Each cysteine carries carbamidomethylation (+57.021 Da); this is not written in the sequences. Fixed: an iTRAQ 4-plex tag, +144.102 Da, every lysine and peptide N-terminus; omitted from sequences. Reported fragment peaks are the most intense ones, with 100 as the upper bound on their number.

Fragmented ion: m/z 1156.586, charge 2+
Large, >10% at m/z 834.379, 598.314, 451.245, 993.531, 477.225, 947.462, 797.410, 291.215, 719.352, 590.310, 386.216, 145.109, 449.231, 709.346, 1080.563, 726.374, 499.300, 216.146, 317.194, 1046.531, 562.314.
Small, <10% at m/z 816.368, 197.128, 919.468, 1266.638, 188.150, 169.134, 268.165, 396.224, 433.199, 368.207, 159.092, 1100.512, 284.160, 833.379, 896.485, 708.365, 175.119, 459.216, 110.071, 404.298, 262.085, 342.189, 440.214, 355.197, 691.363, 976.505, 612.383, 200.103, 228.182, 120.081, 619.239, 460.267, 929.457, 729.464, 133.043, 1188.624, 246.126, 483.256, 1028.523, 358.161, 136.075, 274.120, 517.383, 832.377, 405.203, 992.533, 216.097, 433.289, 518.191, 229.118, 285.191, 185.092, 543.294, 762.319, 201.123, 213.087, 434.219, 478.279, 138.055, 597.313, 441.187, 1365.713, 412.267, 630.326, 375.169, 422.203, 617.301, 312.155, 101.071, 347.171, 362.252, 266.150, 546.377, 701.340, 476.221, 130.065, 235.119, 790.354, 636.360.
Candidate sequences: {"ATCLEDLVWSPVAQFCK": 0.99}
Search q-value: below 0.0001
From protein: Complement decay-accelerating factor, GPI-anchored (Cd55, Q61475)
Organism: Mus musculus
Measured neutral mass: 2311.157 Da
Peak assignments:
291.215 y1
451.245 y2
598.314 y3
726.374 y4
797.410 y5
896.485 y6
993.531 y7
1080.563 y8
1266.638 y9
1365.713 y10
216.146 b1
317.194 b2
477.225 b3
590.310 b4
719.352 b5
834.379 b6
947.462 b7
1046.531 b8
434.219 y2-NH3
708.365 y4-H2O
709.346 y4-NH3
976.505 y7-NH3
459.216 b3-H2O
701.340 b5-H2O
816.368 b6-H2O
929.457 b7-H2O
1028.523 b8-H2O
188.150 a1
449.231 a3
562.314 a4
919.468 a7
169.134 internal PV-CO
185.092 internal SP
197.128 internal PV
200.103 internal AQ
201.123 internal DL-CO
229.118 internal DL
246.126 internal CL-CO
262.085 internal TC
266.150 internal SPV-H2O
268.165 internal PVA
274.120 internal CL
284.160 internal SPV
347.171 internal AQF
355.197 internal SPVA
358.161 internal LED
375.169 internal TCL
396.224 internal PVAQ
518.191 internal CLED
543.294 internal PVAQF
101.071 Imm-Q
120.081 Imm-F
133.043 Imm-C(cam)
159.092 Imm-W
145.109 cleaved tag

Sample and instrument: Derived from Mus musculus. Recorded for this sample: material: sperm; itraq mix: Cmtm4 knockout and wild type. Peptides were produced with trypsin as the protease. Data acquired on Q Exactive.